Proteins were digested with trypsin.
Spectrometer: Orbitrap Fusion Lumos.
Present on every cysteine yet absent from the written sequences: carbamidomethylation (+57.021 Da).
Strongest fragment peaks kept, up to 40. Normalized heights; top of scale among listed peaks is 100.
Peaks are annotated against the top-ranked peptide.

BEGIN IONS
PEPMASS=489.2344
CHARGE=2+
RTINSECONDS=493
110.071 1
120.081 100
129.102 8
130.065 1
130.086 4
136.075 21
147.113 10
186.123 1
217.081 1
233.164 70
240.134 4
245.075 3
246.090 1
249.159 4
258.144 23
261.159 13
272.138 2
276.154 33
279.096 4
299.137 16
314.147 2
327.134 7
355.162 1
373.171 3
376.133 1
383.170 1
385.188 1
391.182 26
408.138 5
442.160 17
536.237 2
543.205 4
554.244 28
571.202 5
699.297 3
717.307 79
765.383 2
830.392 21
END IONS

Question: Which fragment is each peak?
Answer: 147.11 y1 +K, 276.15 y2 +E, 391.18 y3 +D, 554.24 y4 +Y, 717.31 y5 +Y, 830.39 y6 +L, 261.16 b2 +FL, 129.10 y1-H2O, 130.09 y1-NH3, 258.14 y2-H2O, 373.17 y3-H2O, 536.24 y4-H2O, 699.30 y5-H2O, 233.16 a2, 217.08 internal-DE-CO, 245.08 internal-DE, 279.10 internal-YD, 299.14 internal-YY-CO, 327.13 internal-YY, 408.14 internal-YDE, 442.16 internal-YYD, 571.20 internal-YYDE, 120.08 Imm-F, 136.08 Imm-Y

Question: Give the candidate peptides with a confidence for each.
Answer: FLYYDEK (secure, 99%)

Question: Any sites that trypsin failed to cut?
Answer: Missed sites: 0.